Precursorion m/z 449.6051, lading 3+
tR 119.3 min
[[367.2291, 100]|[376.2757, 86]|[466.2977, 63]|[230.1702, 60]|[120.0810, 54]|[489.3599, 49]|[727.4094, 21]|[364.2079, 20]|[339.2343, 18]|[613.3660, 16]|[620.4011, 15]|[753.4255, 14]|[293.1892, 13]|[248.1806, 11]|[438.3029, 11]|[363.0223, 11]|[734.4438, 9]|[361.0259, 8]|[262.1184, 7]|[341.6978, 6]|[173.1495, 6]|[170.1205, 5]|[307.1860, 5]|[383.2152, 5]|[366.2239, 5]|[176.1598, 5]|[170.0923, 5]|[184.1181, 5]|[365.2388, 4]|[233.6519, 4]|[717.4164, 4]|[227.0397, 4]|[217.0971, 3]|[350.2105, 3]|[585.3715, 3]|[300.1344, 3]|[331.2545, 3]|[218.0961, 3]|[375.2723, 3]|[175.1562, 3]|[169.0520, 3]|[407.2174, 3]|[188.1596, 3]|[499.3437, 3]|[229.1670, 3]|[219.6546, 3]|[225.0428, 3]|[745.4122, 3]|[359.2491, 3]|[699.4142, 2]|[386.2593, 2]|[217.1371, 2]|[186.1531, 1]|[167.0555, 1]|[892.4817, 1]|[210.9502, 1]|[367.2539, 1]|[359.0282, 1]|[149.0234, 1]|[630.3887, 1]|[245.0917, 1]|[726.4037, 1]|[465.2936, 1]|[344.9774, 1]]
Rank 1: (+229.16)-HVFNMLK(+229.16)
Match probability: 0.99
PTMs: a TMT 6/10/11-plex tag on the N-terminus and a TMT 6/10/11-plex tag on K7
Molecular formula: C57[13C]8H105N13[15N]2O13S
Calculated monoisotopic mass: 1345.7946 Da
Mass error: -0.8 ppm
Bonds covered: 6 of 6
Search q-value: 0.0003
Protein's organism: Homo sapiens
Neutral mass: 1345.793 Da
Order taken from the database: none
Peaks accounted for:
mz,ion
120.0810,immonium F
184.1181,b(1) 2+
230.1702,cleaved tag
233.6519,b(2) 2+
262.1184,int(FN)
307.1860,b(3) 2+
339.2343,a(1)
359.2491,y(1)-NH3
364.2079,b(4) 2+
367.2291,b(1)
376.2757,y(1)
438.3029,a(2)
466.2977,b(2)
489.3599,y(2)
585.3715,a(3)
613.3660,b(3)
620.4011,y(3)
699.4142,a(4)
717.4164,y(4)-NH3
727.4094,b(4)
734.4438,y(4)

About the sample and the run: The sample derives from Homo sapiens. The sample: material: lung tissue; clinical group: never-smoker lung adenocarcinoma without EGFR or ALK alteration; extract: tryptic peptides, high-pH reversed-phase fraction, global proteome; fraction: 5. Proteins were cut into peptides with trypsin. Run on Q Exactive, fragmented with HCD.